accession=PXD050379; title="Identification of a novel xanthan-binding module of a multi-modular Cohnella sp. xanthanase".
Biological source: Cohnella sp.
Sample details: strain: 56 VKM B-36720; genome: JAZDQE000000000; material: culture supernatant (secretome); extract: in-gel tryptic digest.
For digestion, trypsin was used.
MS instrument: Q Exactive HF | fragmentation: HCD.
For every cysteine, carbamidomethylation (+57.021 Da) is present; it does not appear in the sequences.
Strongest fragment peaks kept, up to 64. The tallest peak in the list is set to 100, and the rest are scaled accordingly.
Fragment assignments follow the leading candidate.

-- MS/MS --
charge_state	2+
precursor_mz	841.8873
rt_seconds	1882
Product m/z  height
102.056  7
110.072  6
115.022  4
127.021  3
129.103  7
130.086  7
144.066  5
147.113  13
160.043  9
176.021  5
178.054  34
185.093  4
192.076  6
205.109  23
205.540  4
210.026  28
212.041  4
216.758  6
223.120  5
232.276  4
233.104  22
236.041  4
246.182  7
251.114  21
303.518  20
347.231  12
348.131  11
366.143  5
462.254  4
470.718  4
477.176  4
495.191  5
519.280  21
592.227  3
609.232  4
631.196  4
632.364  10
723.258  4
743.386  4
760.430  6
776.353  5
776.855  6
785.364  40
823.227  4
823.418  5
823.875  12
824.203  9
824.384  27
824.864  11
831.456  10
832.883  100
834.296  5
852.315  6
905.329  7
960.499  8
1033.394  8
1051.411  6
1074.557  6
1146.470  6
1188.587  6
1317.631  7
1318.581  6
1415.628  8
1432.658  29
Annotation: 147.11 (y1) | 246.18 (y2) | 347.23 (y3) | 462.25 (y4) | 519.28 (y5) | 632.36 (y6) | 760.43 (y7) | 831.46 (y8) | 960.50 (y9) | 1074.56 (y10) | 1188.59 (y11) | 1317.63 (y12) | 1432.66 (y13) | 785.36 (y14++) | 251.11 (b2) | 366.14 (b3) | 495.19 (b4) | 609.23 (b5) | 852.32 (b7) | 1051.41 (b9) | 129.10 (y1-H2O) | 130.09 (y1-NH3) | 743.39 (y7-NH3) | 1415.63 (y13-NH3) | 776.35 (y14-H2O++) | 776.86 (y14-NH3++) | 233.10 (b2-H2O) | 348.13 (b3-H2O) | 477.18 (b4-H2O) | 834.30 (b7-H2O) | 905.33 (b8-H2O) | 1033.39 (b9-H2O) | 1146.47 (b10-H2O) | 223.12 (a2) | 832.88 (p-H2O++) | 102.06 (imm E) | 110.07 (imm H)
Call: (ac)-AHDENNEAQIGDTVK
Confidence in the match: very likely
Calculated mass: 1681.7544 Da; Error: +3.4 ppm; Explained intensity: 64%